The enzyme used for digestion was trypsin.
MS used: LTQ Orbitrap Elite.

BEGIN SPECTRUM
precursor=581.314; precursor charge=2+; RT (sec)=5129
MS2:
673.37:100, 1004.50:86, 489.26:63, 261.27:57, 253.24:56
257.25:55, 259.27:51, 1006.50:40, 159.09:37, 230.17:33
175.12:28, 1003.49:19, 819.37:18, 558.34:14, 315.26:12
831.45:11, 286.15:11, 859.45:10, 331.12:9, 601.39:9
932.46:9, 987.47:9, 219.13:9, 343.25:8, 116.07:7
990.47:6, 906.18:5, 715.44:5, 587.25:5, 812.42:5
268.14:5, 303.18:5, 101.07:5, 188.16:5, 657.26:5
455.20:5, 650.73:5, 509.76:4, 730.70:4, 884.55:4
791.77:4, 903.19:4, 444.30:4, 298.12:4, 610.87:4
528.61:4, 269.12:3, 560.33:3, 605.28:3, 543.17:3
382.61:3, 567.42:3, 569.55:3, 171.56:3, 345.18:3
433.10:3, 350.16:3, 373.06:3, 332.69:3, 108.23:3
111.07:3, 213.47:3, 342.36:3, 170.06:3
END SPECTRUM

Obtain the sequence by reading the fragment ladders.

Given a precursor m/z of 581.314 and a charge of 2+, the neutral mass equals 1160.613 Da.

y series, C-terminal end first, starting from the mass of water plus a proton (19.018):
y1 175.12: +156.10 = R
y2 303.18: +128.06 = Q
y3 489.26: +186.08 = W
y? 819.37: +330.11 = unidentified residues
From the final y ion to the whole peptide (MH+): 342.25 = L/I with the terminal +229.16

b series, reading in from the N-terminus, initial value a proton (1.007):
b1 343.25: +342.24 = L/I with the terminal +229.16
b2 444.30: +101.05 = T
b3 558.34: +114.04 = N
b4 673.37: +115.03 = D
b5 859.45: +186.08 = W
Remaining mass between the last b ion and MH+ - H2O: 284.16 = a mass that would fit Q + R

(+229.16)-LTNDWQR matches; calculated mass 1160.614 Da. The masses do not tell L from I, so that choice is not read from the ladders.

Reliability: high
Assignments: b4 (673.37) | y3 (489.26) | imm. W (159.09) | whole tag (230.17) | y1 (175.12) | y6 (819.37) | b3 (558.34) | a1 (315.26) | a5 (831.45) | y2-NH3 (286.15) | b5 (859.45) | TND internal (331.12) | b1 (343.25) | y4-NH3 (587.25) | y2 (303.18) | imm. Q (101.07) | b2 (444.30)